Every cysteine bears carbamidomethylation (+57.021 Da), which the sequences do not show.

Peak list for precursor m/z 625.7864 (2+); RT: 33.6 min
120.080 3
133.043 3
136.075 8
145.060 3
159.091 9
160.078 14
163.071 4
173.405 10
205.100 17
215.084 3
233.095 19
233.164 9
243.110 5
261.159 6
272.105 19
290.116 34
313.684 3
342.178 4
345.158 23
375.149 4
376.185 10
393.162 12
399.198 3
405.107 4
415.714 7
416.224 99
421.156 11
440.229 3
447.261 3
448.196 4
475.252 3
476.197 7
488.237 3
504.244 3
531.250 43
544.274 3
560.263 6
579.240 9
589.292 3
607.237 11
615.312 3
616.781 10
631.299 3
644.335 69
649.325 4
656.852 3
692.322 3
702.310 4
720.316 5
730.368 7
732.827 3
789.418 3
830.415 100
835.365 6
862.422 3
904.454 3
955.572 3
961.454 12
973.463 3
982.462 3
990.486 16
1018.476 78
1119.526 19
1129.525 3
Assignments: 145.060: internal SG | 159.091: imm(W) | 205.100: a2 | 215.084: b2-H2O | 233.095: b2 | 272.105: b3-H2O | 290.116: b3 | 375.149: internal GMW | 393.162: a4 | 399.198: y4-NH3 | 415.714: y7 2+ | 416.224: y4 | 421.156: b4 | 476.197: internal TGMW | 531.250: y5 | 560.263: y10 2+ | 579.240: a5 | 607.237: b5 | 616.781: parent-H2O 2+ | 644.335: y6 | 692.322: a6 | 702.310: b6-H2O | 720.316: b6 | 830.415: y7 | 961.454: y8 | 1018.476: y9 | 1119.526: y10
Candidate peptides:
  MTGMWLDPSGR: 0.99
Chemical formula: C53H83N15O16S2
Precursor error: -0.1 ppm
Stretches of unproven order: P8-R11

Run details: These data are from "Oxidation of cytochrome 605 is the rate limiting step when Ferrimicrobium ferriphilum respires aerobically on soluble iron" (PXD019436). The origin of the sample is Ferrimicrobium acidiphilum DSM 19497. Recorded for this sample: strain: DSM 19497; material: cells. Proteins were cut into peptides with trypsin. Mass spectrometer: Orbitrap Fusion. Fragmentation method: HCD.